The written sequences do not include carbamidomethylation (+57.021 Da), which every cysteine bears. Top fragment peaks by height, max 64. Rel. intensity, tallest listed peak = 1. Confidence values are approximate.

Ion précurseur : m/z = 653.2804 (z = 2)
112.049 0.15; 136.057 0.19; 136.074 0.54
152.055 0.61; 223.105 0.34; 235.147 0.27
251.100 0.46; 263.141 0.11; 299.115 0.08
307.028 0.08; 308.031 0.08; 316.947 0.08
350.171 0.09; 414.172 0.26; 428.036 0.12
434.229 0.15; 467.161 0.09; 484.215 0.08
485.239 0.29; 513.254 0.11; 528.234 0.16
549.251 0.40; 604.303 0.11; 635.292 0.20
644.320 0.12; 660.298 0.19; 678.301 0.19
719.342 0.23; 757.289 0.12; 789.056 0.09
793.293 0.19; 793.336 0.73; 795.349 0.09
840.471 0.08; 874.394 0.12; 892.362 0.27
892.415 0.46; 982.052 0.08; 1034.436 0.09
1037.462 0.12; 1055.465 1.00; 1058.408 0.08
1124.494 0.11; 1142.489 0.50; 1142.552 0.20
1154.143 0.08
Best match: YSYVDEN(+0.98)GETK (near certain, 99%)
Modified residues: deamidation on N7 | Chemical formula: C56H80N12O24 | Calculated mass: 1304.5408 Da | Matched intensity: 61% | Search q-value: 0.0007 | Protein's organism: Escherichia coli | Precursor neutral mass: 1304.546 Da
Ion assignments: 136.07 imm(Y); 223.11 a(2); 235.15 internal YV-CO; 251.10 b(2); 263.14 internal YV; 414.17 b(3); 434.23 y(4); 528.23 y(9) 2+; 549.25 y(5); 660.30 y(6)-H2O; 678.30 y(6); 793.34 y(7); 874.39 y(8)-H2O; 892.42 y(8); 1037.46 y(9)-H2O; 1055.47 y(9); 1058.41 b(9); 1124.49 y(10)-H2O; 1142.49 y(10)

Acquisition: Derived from Escherichia coli. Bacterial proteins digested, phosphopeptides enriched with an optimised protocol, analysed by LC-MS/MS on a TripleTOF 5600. Conditions of this sample: extract: phosphopeptide enrichment. The enzyme used for digestion was trypsin. The data come from TripleTOF 5600.